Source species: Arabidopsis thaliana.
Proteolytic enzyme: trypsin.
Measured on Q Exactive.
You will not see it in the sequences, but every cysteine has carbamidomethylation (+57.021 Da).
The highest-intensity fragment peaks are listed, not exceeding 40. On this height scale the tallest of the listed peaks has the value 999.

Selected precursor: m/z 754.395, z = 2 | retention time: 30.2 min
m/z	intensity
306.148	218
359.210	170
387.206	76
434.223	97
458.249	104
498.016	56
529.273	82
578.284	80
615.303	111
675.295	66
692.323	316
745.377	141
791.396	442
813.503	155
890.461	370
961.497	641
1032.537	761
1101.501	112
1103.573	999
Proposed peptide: FGTVAAAVVNGSEGTK [0.99]
Formula: C65H106N18O23
Calculated mass: 1506.7678 Da
Cleavages seen: 9 of 15
Measured neutral mass: 1506.775 Da
Order not fixed by the main ion series: F1-T3, G11-S12, E13-K16
Fragment annotation: 306.15 b3, 387.21 b4-H2O, 434.22 y4, 529.27 b6-H2O, 578.28 y6, 675.30 y7-NH3, 692.32 y7, 791.40 y8, 890.46 y9, 961.50 y10, 1032.54 y11, 1103.57 y12